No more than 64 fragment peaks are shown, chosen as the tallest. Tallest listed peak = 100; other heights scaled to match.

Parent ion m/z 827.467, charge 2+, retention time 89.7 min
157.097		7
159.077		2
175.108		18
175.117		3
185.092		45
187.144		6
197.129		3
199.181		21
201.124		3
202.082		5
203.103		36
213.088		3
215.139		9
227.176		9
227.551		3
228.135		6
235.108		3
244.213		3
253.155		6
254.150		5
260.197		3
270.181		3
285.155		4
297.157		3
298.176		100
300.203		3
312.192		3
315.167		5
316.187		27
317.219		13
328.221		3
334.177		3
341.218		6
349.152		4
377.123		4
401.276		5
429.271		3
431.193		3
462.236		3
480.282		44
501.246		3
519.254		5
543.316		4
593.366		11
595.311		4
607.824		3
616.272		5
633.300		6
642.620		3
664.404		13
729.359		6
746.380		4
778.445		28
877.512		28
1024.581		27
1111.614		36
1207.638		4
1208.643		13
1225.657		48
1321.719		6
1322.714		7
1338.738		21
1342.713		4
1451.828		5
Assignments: 260.197 [y2 +IK], 317.219 [y3 +G], 480.282 [y4 +Y], 593.366 [y5 +I], 664.404 [y6 +A], 778.445 [y7 +N], 877.512 [y8 +V], 1024.581 [y9 +F], 1111.614 [y10 +S], 1225.657 [y11 +N], 1338.738 [y12 +L], 1451.828 [y13 +L], 203.103 [b2 +TT], 316.187 [b3 +L], 429.271 [b4 +L], 543.316 [b5 +N], 1207.638 [y11-H2O], 1321.719 [y12-NH3], 185.092 [b2-H2O], 298.176 [b3-H2O], 175.108 [a2], 401.276 [a4], 187.144 [TL-CO internal], 197.129 [TL-H2O internal], 199.181 [LL-CO internal], 202.082 [NS internal], 215.139 [TL internal], 227.176 [LL internal], 228.135 [LN internal], 235.108 [SF internal], 285.155 [VNA internal], 297.157 [LNS-H2O internal], 315.167 [LNS internal], 328.221 [TLL internal], 334.177 [SFV internal], 341.218 [LLN internal], 349.152 [NSF internal], 462.236 [LNSF internal], 1322.714 [y12-NH3 iso1]
Peptide: TTLLNSFVNAIYGIK, medium, 70%; alternatively TTLLNSFVNALYGIK, very low, 30%
I/L variants: identical fragment masses.
Measured neutral mass: 1652.919 Da

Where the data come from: Source organism: Entamoeba histolytica HM-1:IMSS. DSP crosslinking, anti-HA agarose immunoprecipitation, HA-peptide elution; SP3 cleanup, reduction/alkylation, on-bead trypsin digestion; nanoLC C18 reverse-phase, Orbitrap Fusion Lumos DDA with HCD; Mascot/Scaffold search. Experimental condition: strain: HM-1:IMSS; material: trophozoites; genotype: HA-EhRacM overexpression; treatment: DSP crosslinking; medium: BIS medium; extract: anti-HA co-immunoprecipitation eluate. The sample was digested using trypsin. Acquisition instrument: Orbitrap Fusion Lumos.